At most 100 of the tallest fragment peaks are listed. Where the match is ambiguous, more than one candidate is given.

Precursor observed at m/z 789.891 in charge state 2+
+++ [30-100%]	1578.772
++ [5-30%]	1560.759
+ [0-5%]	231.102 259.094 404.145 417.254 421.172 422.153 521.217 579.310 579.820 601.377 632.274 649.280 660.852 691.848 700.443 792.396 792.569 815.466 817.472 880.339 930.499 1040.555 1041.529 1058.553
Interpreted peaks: [(1578.77, "precursor"), (1058.55, "y(9)"), (660.85, "y(11)++"), (422.15, "b(3)"), (417.25, "y(3)"), (521.22, "b(4)"), (601.38, "y(5)"), (930.50, "y(8)"), (649.28, "b(5)"), (1041.53, "y(9)-NH3"), (259.09, "b(2)"), (700.44, "y(6)"), (579.31, "y(10)++"), (1040.56, "y(9)-H2O"), (815.47, "y(7)"), (231.10, "a(2)"), (404.15, "b(3)-H2O")]
Best hit: EEYVQDDVALNRK - almost certain
Modifications: none | Cleavages seen: 8 of 12 | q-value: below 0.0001 | Source protein: DNA gyrase subunit B (gyrB, B2URM5) | Species: Akkermansia muciniphila

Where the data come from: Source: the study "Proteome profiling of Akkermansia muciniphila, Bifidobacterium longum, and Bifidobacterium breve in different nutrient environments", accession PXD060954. Source organism: Akkermansia muciniphila ATCC BAA-835. The sample: strain: ATCC BAA-835; treatment: monoculture; medium: BHI base medium; material: cell pellet; time: 24 h. Proteins were digested with trypsin. The instrument in this experiment was timsTOF Pro.